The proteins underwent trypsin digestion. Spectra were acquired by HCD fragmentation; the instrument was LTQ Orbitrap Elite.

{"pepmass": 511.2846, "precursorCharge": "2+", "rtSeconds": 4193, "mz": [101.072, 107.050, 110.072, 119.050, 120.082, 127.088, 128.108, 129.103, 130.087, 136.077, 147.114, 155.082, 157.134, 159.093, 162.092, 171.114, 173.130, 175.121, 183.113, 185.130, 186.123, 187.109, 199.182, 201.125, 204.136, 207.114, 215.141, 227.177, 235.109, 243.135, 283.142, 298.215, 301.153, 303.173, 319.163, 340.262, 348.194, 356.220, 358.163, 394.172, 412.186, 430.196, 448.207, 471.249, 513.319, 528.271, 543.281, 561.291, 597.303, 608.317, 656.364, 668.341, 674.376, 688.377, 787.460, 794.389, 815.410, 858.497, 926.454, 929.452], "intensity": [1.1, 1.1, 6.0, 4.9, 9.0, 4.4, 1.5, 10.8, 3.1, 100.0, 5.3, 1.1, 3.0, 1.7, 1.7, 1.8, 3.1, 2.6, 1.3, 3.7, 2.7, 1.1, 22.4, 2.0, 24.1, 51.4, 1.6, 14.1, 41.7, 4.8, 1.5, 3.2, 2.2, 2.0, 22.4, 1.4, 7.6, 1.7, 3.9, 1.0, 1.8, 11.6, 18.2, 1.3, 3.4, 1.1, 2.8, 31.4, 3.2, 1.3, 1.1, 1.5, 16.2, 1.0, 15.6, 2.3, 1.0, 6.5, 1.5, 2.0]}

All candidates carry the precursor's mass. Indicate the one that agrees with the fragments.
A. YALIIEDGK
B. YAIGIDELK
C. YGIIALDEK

Answer: A

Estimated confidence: 99%
Assigned peaks: y1-H2O at 129.103, y1-NH3 at 130.087, immonium Y at 136.077, y1 at 147.114, internal AL-CO at 157.134, internal AL at 185.130, y2-H2O at 186.123, y2-NH3 at 187.109, internal LI-CO at 199.182, y2 at 204.136, a2 at 207.114, internal IE-CO at 215.141, internal LI at 227.177, b2 at 235.109, internal IE at 243.135, internal ALI at 298.215, y3-H2O at 301.153, y3 at 319.163, internal LII at 340.262, b3 at 348.194, internal IIE at 356.220, internal IED at 358.163, y4-H2O at 430.196, y4 at 448.207, internal IIED at 471.249, y5-H2O at 543.281, y5 at 561.291, y6-H2O at 656.364, y6 at 674.376, y7 at 787.460, y8 at 858.497